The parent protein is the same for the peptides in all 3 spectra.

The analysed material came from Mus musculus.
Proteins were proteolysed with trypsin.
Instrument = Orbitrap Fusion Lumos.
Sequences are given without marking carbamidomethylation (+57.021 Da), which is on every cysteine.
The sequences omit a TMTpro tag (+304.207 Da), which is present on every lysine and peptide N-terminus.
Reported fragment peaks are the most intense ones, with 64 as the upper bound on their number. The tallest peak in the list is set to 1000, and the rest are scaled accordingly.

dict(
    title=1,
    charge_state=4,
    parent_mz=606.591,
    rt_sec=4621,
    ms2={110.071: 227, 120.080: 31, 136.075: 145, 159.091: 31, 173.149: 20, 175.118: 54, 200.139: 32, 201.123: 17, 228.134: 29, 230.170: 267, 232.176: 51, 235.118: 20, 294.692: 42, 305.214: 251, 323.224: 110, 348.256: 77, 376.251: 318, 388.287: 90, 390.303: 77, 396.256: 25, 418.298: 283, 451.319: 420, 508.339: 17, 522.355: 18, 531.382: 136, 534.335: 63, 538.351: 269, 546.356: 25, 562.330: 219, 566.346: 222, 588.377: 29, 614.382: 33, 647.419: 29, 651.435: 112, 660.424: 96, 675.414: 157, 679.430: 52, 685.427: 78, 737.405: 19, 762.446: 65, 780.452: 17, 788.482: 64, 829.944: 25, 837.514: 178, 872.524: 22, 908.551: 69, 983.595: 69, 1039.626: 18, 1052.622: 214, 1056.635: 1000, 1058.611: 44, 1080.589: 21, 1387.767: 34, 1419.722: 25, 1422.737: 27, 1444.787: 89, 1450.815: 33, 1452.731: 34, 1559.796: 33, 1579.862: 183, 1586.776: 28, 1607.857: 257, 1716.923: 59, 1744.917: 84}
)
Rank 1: LIEQYELREEHIDK (near certain, 99%)
Annotation:
110.071: immonium H
136.075: immonium Y
305.214: whole tag
390.303: a1
418.298: b1
451.319: y1
531.382: b2
566.346: y2
660.424: b3
679.430: y3
788.482: b4
1080.589: b6
1579.862: a10
1607.857: b10
1716.923: a11
1744.917: b11

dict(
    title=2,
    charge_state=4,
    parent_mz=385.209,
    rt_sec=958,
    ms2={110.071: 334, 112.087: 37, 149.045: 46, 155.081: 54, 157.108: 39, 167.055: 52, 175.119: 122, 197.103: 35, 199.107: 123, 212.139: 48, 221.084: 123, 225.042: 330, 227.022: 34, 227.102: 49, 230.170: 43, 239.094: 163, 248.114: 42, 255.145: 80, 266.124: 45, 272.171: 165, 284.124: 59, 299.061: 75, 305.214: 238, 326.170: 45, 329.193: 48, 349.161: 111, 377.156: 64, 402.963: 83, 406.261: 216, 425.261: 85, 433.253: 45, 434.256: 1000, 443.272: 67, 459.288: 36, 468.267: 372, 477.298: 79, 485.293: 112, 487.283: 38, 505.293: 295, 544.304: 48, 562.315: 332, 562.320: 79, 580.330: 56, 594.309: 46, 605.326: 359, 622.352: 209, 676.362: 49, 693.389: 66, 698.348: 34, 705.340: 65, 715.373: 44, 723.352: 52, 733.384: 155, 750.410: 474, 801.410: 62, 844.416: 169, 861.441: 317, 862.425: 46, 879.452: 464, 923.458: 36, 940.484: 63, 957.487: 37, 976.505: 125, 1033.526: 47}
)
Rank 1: EAGPEGAHGRPR (near certain, 99%)
Annotation:
110.071: immonium H
112.087: immonium R-NH3
155.081: int(GP)
157.108: y1-H2O
175.119: y1
199.107: int(PE-CO)
227.102: int(PE)
255.145: y2-NH3
266.124: int(GAH)
272.171: y2
284.124: int(GPE)
305.214: whole tag
326.170: y9(3+)
406.261: a1
434.256: b1
468.267: y4-NH3
477.298: a2
485.293: y4
487.283: b2-H2O
505.293: b2
544.304: b3-H2O
562.315: b3
605.326: y5-NH3
622.352: y5
676.362: y6-NH3
693.389: y6
733.384: y7-NH3
750.410: y7
861.441: y8-H2O
862.425: y8-NH3
879.452: y8
976.505: y9
1033.526: y10

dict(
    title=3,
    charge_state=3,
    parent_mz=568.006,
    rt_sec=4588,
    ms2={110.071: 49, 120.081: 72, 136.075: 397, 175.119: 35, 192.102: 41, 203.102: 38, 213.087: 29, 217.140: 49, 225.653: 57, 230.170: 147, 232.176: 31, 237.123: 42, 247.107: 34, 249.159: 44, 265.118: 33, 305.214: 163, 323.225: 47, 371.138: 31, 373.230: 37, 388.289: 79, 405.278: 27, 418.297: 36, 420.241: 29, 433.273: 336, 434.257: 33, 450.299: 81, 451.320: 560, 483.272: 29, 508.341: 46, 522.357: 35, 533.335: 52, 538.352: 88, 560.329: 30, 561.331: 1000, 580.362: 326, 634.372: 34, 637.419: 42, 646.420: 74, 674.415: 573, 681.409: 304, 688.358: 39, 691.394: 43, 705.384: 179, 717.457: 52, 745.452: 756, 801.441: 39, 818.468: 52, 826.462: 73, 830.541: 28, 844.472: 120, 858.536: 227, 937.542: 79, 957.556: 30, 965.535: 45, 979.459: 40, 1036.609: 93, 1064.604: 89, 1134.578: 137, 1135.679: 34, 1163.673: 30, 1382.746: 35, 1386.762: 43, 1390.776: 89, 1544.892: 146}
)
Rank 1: QQLALYTEK (near certain, 99%)
Annotation:
136.075: immonium Y
237.123: int(YT-CO)
247.107: int(YT-H2O)
265.118: int(YT)
305.214: whole tag
405.278: a1
433.273: b1
451.320: y1
533.335: a2
561.331: b2
580.362: y2
646.420: a3
674.415: b3
681.409: y3
717.457: a4
745.452: b4
826.462: y4-H2O
830.541: a5
844.472: y4
858.536: b5
957.556: y5
Probably co-isolated: REDLFVVSK (3+), giving y2 538.352, y3 637.419, b3 705.384, b4 818.468, b5 965.535, b6 1064.604, b7 1163.673

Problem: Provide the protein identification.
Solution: Alpha-taxilin (Txlna, Q6PAM1).

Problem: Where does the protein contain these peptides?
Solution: EAGPEGAHGRPR (24-35), LIEQYELREEHIDK (312-325), QQLALYTEK (385-393).

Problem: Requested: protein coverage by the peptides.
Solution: The peptides include 35 of the 554 residues of the protein (6%).